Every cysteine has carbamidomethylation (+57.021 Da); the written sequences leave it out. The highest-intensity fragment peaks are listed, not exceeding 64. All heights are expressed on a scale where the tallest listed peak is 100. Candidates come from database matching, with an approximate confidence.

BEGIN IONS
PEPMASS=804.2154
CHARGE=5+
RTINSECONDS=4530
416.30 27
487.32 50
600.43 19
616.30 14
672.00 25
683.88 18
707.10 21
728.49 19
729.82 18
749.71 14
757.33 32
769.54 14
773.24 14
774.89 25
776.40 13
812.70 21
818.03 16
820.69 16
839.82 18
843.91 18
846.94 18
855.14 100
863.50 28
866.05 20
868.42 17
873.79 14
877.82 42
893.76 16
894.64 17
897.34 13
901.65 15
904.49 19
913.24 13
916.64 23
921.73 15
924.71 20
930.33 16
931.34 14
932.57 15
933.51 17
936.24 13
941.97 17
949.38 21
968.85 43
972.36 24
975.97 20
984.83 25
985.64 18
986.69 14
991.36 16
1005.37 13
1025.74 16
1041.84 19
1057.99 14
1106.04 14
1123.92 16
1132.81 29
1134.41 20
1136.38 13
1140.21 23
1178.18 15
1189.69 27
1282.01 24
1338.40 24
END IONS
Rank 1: ASLEGNLAETENRYCVQLSQIQGLIGSVEEQLAQLR - 0.90
Chemical formula: C170H282N50O60S; Mass error: +3.3 ppm; Matched intensity: 33%; Bond coverage: 11 of 35; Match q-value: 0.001; Source protein: Keratin, type I cytoskeletal 17 (KRT17, Q04695); Position in protein: 322-357; Taxon: Homo sapiens; Measured neutral mass: 4016.041 Da; Order taken from the database: A1-Y14, L18-Q20, I21-Q22, G23-L24, I25-E30, Q34-R36
Labelled peaks: 416.30 -> y3; 487.32 -> y4; 600.43 -> y5; 672.00 -> y12 2+; 728.49 -> y6; 757.33 -> y14 2+; 774.89 -> b14 2+; 855.14 -> b15 2+; 868.42 -> b9-NH3; 877.82 -> y16 2+; 904.49 -> b16 2+; 1041.84 -> y19 2+; 1132.81 -> b20 2+; 1338.40 -> b24 2+

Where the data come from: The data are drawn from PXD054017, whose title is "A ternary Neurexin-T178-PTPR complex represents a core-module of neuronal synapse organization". Organisms in this study: Mus musculus and Rattus norvegicus. The protease used was trypsin. Fragment masses are of low resolution, good to about 0.5 m/z.